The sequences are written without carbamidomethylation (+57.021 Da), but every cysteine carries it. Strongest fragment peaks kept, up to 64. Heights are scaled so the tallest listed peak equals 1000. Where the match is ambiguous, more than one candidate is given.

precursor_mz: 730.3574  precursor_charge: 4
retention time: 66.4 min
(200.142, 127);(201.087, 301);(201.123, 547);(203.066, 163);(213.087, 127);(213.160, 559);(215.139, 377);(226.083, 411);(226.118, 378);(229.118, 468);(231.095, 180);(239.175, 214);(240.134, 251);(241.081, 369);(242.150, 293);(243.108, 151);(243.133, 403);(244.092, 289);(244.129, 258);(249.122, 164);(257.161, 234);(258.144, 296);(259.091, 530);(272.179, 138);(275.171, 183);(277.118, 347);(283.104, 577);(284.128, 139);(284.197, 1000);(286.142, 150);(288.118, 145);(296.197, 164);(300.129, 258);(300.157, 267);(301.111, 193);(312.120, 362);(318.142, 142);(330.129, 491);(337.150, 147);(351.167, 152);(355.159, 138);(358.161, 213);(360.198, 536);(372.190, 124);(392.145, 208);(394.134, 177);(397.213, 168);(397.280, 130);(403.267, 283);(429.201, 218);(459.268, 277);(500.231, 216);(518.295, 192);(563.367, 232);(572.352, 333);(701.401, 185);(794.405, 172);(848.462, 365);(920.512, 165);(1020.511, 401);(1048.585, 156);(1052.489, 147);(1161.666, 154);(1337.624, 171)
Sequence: AVEEAIQWLEGNQLGEVEEFEDKQK (confidence 0.90)
Modified residues: none
Formula: C128H196N32O46
Theoretical neutral mass: 2917.3981 Da
Error: +0.8 ppm
Share of listed intensity explained: 14%
Backbone bonds with an ion: 9 of 24
Fragment assignments:
  257.161 y2-H2O
  258.144 y2-NH3
  275.171 y2
  300.157 b3
  403.267 y3
  429.201 b4
  500.231 b5
  518.295 y4
  794.405 y6
  1052.489 y8
  1337.624 y11

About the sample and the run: The digest was prepared with trypsin. Ions fragmented via HCD.